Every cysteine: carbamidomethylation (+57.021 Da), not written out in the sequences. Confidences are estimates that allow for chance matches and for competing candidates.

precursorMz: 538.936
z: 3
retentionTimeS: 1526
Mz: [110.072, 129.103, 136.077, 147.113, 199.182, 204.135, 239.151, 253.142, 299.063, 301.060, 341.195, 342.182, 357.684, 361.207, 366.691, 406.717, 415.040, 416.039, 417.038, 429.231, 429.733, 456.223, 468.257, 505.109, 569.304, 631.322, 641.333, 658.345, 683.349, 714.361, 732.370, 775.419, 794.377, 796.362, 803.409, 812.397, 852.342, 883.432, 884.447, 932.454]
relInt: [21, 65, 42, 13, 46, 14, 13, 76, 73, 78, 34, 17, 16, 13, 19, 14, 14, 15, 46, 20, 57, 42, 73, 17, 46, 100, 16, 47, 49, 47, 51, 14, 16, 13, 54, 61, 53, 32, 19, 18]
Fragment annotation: y1 +K 147.113; y2 +G 204.135; y3 +H 341.195; y4 +D 456.223; y5 +L 569.304; y6 +N 683.349; y6^2 342.182; y7 +Q(+0.98) 812.397; y8 +A 883.432; b4 468.257; b5 +Y 631.322; b6 +T 732.370; b6^2 366.691; b7 +A 803.409; b8 +Q(+0.98) 932.454; y1-H2O 129.103; y7-H2O 794.377; b2-NH3 239.151; b6-H2O 714.361; b6-H2O^2 357.684; a7 775.419; H immonium 110.072; Y immonium 136.077
Candidate: VRPDYTAQ(+0.98)NLDHGK
Estimated confidence: firm, 99%
Mods: deamidation on Q8; Elemental formula: C69H107N21O24; Share of listed intensity explained: 58%; Backbone bonds with an ion: 10 of 13; Protein's organism: Homo sapiens; Neutral mass: 1613.786 Da; Order taken from the database: V1-D4

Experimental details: Sample organism: Homo sapiens. Proteolysis was carried out with trypsin. Method used for fragmentation: HCD.